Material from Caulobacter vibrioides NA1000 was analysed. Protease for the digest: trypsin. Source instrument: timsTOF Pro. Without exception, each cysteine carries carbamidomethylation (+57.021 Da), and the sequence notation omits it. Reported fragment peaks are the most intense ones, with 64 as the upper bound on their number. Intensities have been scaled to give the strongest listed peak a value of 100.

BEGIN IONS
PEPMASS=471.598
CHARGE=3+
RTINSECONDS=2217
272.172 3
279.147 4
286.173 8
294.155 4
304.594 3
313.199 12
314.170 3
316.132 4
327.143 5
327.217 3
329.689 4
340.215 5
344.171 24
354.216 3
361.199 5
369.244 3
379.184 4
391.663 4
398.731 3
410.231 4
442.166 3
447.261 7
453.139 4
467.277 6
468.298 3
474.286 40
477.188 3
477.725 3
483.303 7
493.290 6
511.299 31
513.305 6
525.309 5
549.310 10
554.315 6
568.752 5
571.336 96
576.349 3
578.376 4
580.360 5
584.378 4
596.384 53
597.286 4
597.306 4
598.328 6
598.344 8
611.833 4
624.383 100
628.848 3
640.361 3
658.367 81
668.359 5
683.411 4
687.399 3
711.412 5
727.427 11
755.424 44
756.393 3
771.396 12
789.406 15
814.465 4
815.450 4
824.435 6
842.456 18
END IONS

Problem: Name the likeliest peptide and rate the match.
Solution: GVRPTLMSPIWR, probability 99%

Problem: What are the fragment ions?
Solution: 624.383 b6, 571.336 y4, 658.367 y5, 596.384 a6, 755.424 b7, 474.286 y3, 511.299 b5, 344.171 y2-NH3, 842.456 b8, 789.406 y6, 313.199 b3, 771.396 y6-H2O, 727.427 a7, 286.173 y4++, 483.303 a5, 493.290 b5-H2O, 361.199 y2, 316.132 internal-MSP, 329.689 y5++, 814.465 a8, 628.848 y10++, 640.361 y5-H2O

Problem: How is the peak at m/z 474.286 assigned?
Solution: Peak m/z 474.286 -> y3: the last 3 residues (IWR), charge 1+.

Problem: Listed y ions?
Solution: y2, y3, y4, y5, y6 and y10.

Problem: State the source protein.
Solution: 3-demethoxyubiquinol 3-hydroxylase (coq7, A0A0H3C8N7), residues 78 to 89.